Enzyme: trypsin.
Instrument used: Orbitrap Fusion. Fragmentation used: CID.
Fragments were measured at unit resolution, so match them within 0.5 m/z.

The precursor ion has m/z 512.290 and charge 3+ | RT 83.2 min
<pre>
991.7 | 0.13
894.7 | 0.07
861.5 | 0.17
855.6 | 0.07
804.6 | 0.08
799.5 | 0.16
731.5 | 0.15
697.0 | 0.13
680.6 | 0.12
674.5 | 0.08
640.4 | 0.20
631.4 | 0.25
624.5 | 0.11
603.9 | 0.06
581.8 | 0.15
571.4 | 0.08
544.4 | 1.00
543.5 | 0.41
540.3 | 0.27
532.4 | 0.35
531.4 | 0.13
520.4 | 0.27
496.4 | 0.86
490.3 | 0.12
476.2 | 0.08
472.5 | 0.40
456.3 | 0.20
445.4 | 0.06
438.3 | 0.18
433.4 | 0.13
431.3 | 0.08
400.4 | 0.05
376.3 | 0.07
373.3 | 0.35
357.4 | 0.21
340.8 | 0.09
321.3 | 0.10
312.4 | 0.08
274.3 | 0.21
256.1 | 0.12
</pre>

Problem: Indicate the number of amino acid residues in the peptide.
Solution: A total of 12 residues.

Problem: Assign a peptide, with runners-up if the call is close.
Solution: (tmt)-QSVPYGMAVVVR - 99%

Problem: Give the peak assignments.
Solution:
  274.3 y2 +VR
  373.3 y3 +V
  472.5 y4 +V
  543.5 y5 +A
  674.5 y6 +M
  731.5 y7 +G
  894.7 y8 +Y
  991.7 y9 +P
  496.4 y9^2
  445.4 b2 +(tmt)-QS
  544.4 b3 +V
  321.3 b4^2 +P
  804.6 b5 +Y
  861.5 b6 +G
  431.3 b6^2
  532.4 b8^2 +MA
  581.8 b9^2 +V
  631.4 b10^2 +V
  624.5 b4-17

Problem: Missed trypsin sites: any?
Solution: No missed cleavages.

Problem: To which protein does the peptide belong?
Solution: Junctophilin-2 (Jph2, Q9ET78), residues 145 to 156.